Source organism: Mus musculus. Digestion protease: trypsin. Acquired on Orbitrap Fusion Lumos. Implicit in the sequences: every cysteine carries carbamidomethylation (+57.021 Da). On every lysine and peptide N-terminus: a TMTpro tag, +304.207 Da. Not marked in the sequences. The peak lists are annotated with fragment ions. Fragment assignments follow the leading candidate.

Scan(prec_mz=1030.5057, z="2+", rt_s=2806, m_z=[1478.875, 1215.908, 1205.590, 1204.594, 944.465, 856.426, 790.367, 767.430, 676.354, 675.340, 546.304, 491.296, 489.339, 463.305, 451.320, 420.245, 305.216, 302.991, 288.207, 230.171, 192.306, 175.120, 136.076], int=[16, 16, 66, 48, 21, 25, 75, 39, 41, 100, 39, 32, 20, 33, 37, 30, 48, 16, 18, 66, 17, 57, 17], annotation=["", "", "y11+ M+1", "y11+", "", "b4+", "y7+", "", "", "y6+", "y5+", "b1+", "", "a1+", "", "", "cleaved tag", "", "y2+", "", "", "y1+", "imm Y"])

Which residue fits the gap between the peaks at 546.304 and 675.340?
That is a gap of 129.036, so it matches glutamate (E) (residue mass 129.043).

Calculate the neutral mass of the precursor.
With 1.00728 as the proton mass, (m/z − 1.00728) × 2 = 2058.997 Da.

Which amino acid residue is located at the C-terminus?
Residue: arginine (R).

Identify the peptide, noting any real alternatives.
WSYDSVLDDEGSNLR 0.99

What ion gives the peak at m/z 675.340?
m/z 675.340: y6+, the last 6 residues (EGSNLR), charge 1+.